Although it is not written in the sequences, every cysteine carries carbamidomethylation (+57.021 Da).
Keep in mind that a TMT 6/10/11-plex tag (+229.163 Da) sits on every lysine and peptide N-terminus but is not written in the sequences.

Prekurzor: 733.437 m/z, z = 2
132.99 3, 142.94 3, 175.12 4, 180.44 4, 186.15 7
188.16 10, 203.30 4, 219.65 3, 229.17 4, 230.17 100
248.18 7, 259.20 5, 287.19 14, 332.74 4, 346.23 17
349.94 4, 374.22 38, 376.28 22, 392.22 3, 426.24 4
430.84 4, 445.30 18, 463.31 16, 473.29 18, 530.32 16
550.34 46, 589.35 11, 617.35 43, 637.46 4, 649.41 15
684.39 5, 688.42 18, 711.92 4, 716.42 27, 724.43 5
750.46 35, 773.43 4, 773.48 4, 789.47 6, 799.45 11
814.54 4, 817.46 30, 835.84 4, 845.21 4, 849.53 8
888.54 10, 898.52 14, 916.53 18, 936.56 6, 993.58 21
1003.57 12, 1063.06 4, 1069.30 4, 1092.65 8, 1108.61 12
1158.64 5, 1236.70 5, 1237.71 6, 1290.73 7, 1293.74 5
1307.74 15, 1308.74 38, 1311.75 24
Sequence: GSVGSVTVSSK (confident)
Modified residues: only the fixed ones | Formula: C57[13C]8H114N14[15N]2O21 | Theoretical neutral mass: 1464.8554 Da | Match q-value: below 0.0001 | From protein: Protein EFR3 homolog A (Efr3a, Q8BG67) | Taxon: Mus musculus | Order not fixed by the main ion series: none
Fragment assignments:
230.17 → whole tag
259.20 → a1
287.19 → b1
346.23 → a2
374.22 → b2
376.28 → y1
445.30 → a3
463.31 → y2
473.29 → b3
530.32 → b4
550.34 → y3
589.35 → a5
617.35 → b5
649.41 → y4
688.42 → a6
716.42 → b6
724.43 → prec-H2O++
750.46 → y5
789.47 → a7
799.45 → b7-H2O
817.46 → b7
849.53 → y6
888.54 → a8
898.52 → b8-H2O
916.53 → b8
936.56 → y7
993.58 → y8
1003.57 → b9
1092.65 → y9

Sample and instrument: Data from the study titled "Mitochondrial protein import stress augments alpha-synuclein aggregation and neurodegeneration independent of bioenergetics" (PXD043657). Species sampled: Mus musculus. The sample: material: spinal cord, Triton X-100 insoluble fraction; extract: 0.5% Triton X-100 insoluble fraction. Digestion was done with trypsin. MS used: Orbitrap Fusion Lumos.